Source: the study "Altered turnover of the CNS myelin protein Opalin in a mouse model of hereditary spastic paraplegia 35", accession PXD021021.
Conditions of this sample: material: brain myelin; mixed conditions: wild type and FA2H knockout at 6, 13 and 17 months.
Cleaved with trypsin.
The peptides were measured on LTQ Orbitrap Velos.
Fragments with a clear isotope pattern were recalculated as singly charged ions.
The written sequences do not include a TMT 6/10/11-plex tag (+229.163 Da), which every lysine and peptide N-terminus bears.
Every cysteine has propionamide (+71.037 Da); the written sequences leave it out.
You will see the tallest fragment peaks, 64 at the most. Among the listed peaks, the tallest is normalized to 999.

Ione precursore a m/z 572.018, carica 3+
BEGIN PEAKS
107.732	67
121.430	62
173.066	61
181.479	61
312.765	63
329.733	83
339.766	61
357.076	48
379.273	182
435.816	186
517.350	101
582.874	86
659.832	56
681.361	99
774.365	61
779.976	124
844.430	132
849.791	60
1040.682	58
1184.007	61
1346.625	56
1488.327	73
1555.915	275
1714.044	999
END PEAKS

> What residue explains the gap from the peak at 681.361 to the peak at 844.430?
The gap amounts to 163.069; the matching residue is tyrosine (Y) at residue mass 163.063.

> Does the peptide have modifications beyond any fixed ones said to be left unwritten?
Negative.

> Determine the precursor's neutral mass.
1713.032 Da, which is the difference m/z − 1.00728 multiplied by 3.

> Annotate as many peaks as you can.
  329.733 b(2) 2+
  379.273 b(3) 2+
  435.816 b(4) 2+
  517.350 b(5) 2+
  582.874 b(6) 2+
  681.361 y(3)
  844.430 y(4)
  1714.044 precursor

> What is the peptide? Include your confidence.
KAVLYMCK, firm, 99%

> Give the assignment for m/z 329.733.
The peak at m/z 329.733 is b(2) 2+: the first 2 residues (KA), charge 2+.